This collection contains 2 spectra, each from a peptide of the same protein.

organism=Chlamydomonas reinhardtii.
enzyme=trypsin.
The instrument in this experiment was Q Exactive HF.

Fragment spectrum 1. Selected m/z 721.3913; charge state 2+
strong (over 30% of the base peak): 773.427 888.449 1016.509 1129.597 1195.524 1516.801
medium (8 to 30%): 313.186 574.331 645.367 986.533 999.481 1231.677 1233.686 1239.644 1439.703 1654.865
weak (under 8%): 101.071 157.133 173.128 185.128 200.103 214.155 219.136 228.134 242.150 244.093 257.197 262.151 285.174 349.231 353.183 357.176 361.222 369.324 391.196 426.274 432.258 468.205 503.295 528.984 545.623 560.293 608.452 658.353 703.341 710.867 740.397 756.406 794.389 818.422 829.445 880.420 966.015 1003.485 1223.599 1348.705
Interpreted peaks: 262.151 = y2; 361.222 = y3; 432.258 = y4; 503.295 = y5; 574.331 = y6; 645.367 = y7; 773.427 = y8; 888.449 = y9; 1016.509 = y10; 1129.597 = y11; 185.128 = b2; 313.186 = b3; 426.274 = b4; 756.406 = y8-17; 999.481 = y10-17; 1239.644 = y12-18; 157.133 = a2; 200.103 = AQ internal; 214.155 = QL-28 internal; 242.150 = QL internal; 244.093 = QD internal; 357.176 = LQD internal; 101.071 = imm(Q)
Proposed peptide: LAQLQDQAAAAVSR
Reliability: 0.99

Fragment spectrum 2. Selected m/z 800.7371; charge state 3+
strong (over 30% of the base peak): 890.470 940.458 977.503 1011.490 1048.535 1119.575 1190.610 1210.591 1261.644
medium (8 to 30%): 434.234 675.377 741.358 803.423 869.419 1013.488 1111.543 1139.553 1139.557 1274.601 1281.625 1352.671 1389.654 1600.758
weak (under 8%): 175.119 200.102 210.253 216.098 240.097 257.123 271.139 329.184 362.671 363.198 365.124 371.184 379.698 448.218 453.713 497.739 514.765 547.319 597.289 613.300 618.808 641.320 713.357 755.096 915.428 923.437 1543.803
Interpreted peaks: 175.119 = y1; 363.198 = y3; 434.234 = y4; 547.319 = y5; 675.377 = y6; 890.470 = y8; 977.503 = y9; 1048.535 = y10; 1119.575 = y11; 1190.610 = y12; 1261.644 = y13; 613.300 = b5; 741.358 = b6; 371.184 = b6^2; 869.419 = b7; 940.458 = b8; 1011.490 = b9; 1139.557 = b10; 1210.591 = b11; 1281.625 = b12; 641.320 = b12^2; 1352.671 = b13; 329.184 = y6-18^2; 362.671 = b6-17^2; 923.437 = b8-17; 497.739 = b9-17^2; 597.289 = b11-17^2; 200.102 = QA internal; 216.098 = SQ internal; 257.123 = QQ internal; 271.139 = QAA internal
Proposed peptide: AREQQQQAAQAAAASSQQLASTR
Reliability: 0.99

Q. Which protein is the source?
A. Uncharacterized protein (CHLRE_06g259100v5, A0A2K3DMK6).

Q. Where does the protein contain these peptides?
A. AREQQQQAAQAAAASSQQLASTR (882-904), LAQLQDQAAAAVSR (1054-1067).

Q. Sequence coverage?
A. 3%, that is 37 of 1304 residues.